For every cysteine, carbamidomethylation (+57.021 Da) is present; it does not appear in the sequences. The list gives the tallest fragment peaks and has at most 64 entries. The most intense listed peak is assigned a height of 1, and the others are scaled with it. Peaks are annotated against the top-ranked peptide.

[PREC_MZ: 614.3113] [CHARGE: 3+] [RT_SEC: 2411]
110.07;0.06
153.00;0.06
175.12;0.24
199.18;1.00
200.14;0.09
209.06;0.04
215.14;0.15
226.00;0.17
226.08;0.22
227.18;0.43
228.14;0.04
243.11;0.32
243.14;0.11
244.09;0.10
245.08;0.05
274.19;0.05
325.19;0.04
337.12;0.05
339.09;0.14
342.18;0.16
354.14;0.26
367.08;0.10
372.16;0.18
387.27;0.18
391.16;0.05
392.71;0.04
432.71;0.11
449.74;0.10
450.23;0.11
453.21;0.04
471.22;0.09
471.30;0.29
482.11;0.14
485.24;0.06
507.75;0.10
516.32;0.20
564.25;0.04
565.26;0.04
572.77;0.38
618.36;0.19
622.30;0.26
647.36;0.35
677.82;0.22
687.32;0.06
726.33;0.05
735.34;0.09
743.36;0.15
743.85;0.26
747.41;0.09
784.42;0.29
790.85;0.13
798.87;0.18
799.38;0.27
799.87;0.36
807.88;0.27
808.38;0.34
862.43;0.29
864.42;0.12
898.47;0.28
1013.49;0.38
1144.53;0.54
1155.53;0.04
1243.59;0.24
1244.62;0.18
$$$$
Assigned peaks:
  175.12 y1 +R
  274.19 y2 +V
  387.27 y3 +L
  516.32 y4 +E
  647.36 y5 +M
  784.42 y6 +H
  392.71 y6(2+)
  898.47 y7 +N
  449.74 y7(2+)
  1013.49 y8 +D
  1144.53 y9 +M
  572.77 y9(2+)
  1243.59 y10 +V
  622.30 y10(2+)
  743.36 y12(2+) +NQ
  807.88 y13(2+) +E
  864.42 y14(2+) +L
  227.18 b2 +IL
  564.25 y9-17(2+)
  677.82 y11-17(2+)
  798.87 y13-18(2+)
  199.18 a2
  200.14 internal-QV-28
  215.14 internal-LE-28
  226.08 internal-EN-18
  228.14 internal-QV
  243.11 internal-NQ
  243.14 internal-LE
  244.09 internal-EN
  342.18 internal-NQV
  354.14 internal-ENQ-18
  372.16 internal-ENQ
  471.22 internal-ENQV
  485.24 internal-LENQ
  110.07 H immonium
  450.23 y7(2+)+i
  799.38 y13-18(2+)+i
  808.38 y13(2+)+i
Candidate peptides:
1) ILENQVMDNHMELVR - 99%
PTMs: none; Calculated mass: 1839.8971 Da; Backbone bonds with an ion: 13 of 14; Protein: Glutathione S-transferase Mu 5 (GSTM5, P46439); Position in protein: 99-113; Taxon: Homo sapiens; Measured neutral mass: 1839.912 Da

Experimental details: Sample: Homo sapiens. Fragmented using HCD.